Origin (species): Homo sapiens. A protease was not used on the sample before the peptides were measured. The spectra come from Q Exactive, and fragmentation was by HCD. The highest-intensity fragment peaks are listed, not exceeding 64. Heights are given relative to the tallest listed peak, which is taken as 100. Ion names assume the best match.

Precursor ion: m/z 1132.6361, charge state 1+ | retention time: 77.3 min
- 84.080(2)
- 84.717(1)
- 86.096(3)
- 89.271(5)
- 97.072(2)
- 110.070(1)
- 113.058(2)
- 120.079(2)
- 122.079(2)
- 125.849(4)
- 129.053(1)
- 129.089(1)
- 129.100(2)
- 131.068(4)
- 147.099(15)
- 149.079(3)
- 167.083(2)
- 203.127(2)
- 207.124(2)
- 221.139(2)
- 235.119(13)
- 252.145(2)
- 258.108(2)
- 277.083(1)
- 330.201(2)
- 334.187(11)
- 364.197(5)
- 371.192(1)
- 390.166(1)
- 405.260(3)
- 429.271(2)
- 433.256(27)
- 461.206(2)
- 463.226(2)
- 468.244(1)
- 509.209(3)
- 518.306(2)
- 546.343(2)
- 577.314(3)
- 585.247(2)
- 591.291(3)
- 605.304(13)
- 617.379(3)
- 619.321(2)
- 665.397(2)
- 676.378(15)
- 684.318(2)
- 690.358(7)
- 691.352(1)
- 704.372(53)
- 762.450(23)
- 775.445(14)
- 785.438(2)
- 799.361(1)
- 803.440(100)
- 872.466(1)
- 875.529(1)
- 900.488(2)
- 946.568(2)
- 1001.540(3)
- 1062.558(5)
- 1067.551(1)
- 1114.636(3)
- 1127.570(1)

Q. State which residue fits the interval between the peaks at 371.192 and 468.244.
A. The two peaks differ by 97.052; this matches proline (P), residue mass 97.053.

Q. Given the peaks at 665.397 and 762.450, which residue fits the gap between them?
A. The spacing of 97.053 matches proline (P), whose residue mass is 97.053.

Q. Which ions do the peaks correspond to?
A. 330.20 = y3 +PTL, 429.27 = y4 +V, 665.40 = y6 +HV, 762.45 = y7 +P, 875.53 = y8 +L, 946.57 = y9 +A, 258.11 = b3 +GEA, 371.19 = b4 +L, 468.24 = b5 +P, 605.30 = b6 +H, 704.37 = b7 +V, 803.44 = b8 +V, 900.49 = b9 +P, 1001.54 = b10 +T, 676.38 = a7, 775.45 = a8, 207.12 = int. PH-CO, 235.12 = int. PH, 334.19 = int. PHV, 433.26 = int. PHVV, 86.10 = immonium L/I, 110.07 = immonium H

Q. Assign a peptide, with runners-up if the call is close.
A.
- GEALPHVVPTL 0.99

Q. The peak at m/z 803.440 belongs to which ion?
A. m/z 803.440 is due to b8, that is, the first 8 residues (GEALPHVV), charge 1+.

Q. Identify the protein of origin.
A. Dynein axonemal assembly factor 5 (DNAAF5, Q86Y56), residues 599 to 609.

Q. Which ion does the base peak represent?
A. mz=803.440; ion=b8; description=the first 8 residues (GEALPHVV), charge 1+

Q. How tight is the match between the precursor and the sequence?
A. Theoretical m/z 1132.6361; mass error 0.0 ppm.